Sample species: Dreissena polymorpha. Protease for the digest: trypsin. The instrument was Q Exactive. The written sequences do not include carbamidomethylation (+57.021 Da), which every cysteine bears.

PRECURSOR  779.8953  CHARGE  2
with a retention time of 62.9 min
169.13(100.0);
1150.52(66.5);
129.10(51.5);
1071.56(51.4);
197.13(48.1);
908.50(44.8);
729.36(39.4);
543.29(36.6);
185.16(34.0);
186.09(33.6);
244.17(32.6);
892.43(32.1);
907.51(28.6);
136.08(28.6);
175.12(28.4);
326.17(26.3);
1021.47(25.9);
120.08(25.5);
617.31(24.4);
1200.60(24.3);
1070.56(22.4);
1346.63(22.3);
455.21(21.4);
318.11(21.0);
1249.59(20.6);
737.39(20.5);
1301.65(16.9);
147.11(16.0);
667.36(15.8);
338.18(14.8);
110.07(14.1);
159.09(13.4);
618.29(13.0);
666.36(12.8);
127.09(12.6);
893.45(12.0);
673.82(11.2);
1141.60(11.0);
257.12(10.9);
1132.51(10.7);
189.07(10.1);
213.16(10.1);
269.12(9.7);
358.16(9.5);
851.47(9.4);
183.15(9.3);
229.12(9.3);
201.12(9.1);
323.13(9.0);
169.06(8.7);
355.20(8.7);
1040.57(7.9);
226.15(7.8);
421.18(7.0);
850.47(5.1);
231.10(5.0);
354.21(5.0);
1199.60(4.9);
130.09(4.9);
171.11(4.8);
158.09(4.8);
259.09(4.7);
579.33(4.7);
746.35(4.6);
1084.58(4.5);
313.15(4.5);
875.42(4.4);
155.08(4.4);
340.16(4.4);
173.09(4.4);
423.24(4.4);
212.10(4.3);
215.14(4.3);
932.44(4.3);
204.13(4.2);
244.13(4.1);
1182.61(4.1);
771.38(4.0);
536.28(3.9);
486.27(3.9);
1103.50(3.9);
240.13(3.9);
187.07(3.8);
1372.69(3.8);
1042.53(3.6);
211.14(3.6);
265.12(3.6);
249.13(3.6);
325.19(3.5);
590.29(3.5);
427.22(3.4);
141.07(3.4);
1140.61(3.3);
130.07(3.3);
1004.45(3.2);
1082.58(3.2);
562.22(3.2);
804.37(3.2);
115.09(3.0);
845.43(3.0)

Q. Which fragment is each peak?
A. {"y1": 147.11, "y2": 244.17, "y4": 486.27, "y5": 543.29, "y6": 729.36, "y7": 892.43, "y8": 1021.47, "y9": 1150.52, "y10": 1249.59, "y11": 1346.63, "y11(2+)": 673.82, "b2": 213.16, "b6": 667.36, "y1-H2O": 129.10, "y1-NH3": 130.09, "y2-H2O": 226.15, "y3-H2O": 354.21, "y3-NH3": 355.20, "y7-NH3": 875.42, "y8-NH3": 1004.45, "y9-H2O": 1132.51, "a2": 185.16, "precursor-NH3(2+)": 771.38, "internal-PVE": 326.17, "internal-NQP": 340.16, "internal-VEE": 358.16, "internal-PVEE": 455.21, "imm Y": 136.08, "imm W": 159.09}

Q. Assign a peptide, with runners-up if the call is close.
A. LVPVEEYWGNQPK
ID confidence: 0.99
Alternative assignments: none close
Probably co-isolated: ANATEYGLASGVFTR, 2+, precursor 778.89. Ions: y1 175.12, b2 186.09, b3 257.12, y3 423.24, y5 579.33, y6 666.36, y7 737.39, y10 1070.56, y11 1199.60